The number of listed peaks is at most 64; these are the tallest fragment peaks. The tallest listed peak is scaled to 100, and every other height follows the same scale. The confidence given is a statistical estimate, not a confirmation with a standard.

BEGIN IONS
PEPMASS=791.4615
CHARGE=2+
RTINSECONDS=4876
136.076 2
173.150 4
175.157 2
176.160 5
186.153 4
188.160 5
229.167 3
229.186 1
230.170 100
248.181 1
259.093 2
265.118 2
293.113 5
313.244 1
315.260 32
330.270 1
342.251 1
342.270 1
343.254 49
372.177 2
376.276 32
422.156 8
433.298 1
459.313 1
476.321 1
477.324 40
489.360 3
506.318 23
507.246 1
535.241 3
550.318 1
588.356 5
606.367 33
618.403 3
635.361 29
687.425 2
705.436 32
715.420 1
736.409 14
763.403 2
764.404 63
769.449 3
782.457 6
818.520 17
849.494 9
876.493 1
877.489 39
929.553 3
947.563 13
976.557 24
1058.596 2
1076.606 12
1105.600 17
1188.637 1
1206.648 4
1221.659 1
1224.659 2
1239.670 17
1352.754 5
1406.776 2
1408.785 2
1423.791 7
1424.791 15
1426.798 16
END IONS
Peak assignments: 376.276: y1 +K[TMT6plex]; 477.324: y2 +T; 606.367: y3 +E; 705.436: y4 +V; 818.520: y5 +I; 947.563: y6 +E; 1076.606: y7 +E; 1239.670: y8 +Y; 343.254: b1 +[TMT6plex]-L; 506.318: b2 +Y; 635.361: b3 +E; 764.404: b4 +E; 877.489: b5 +I; 976.557: b6 +V; 1105.600: b7 +E; 1206.648: b8 +T; 459.313: y2-H2O; 588.356: y3-H2O; 687.425: y4-H2O; 929.553: y6-H2O; 1058.596: y7-H2O; 1221.659: y8-H2O; 1188.637: b8-H2O; 315.260: a1; 736.409: a4; 849.494: a5; 782.457: precursor-H2O 2+; 259.093: EE internal; 265.118: YE-CO internal; 293.113: YE internal; 372.177: EEI internal; 422.156: YEE internal; 535.241: YEEI internal; 136.076: imm(Y); 230.170: intact tag
Proposed sequence: [TMT6plex]-LYEEIVETK[TMT6plex] (99%)
Formula: C67[13C]8H122N12[15N]2O22
Calculated mass: 1580.9067 Da
Intensity explained: 87%
Bond coverage: 8 of 8
Precursor neutral mass: 1580.908 Da
Residues the ladder does not order: none

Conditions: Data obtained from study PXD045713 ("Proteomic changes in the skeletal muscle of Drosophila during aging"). The sample derives from Drosophila melanogaster. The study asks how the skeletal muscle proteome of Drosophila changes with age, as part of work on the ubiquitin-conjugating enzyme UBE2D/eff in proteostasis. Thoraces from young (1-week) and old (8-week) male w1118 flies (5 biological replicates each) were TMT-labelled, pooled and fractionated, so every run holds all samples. The sample: run type: fraction series; strain: w1118; material: thorax (skeletal muscle), male; mixed conditions: age 1 week and 8 weeks; fraction: 12. Digestion enzyme: trypsin. MS/MS on Orbitrap Fusion, fragmentation by HCD.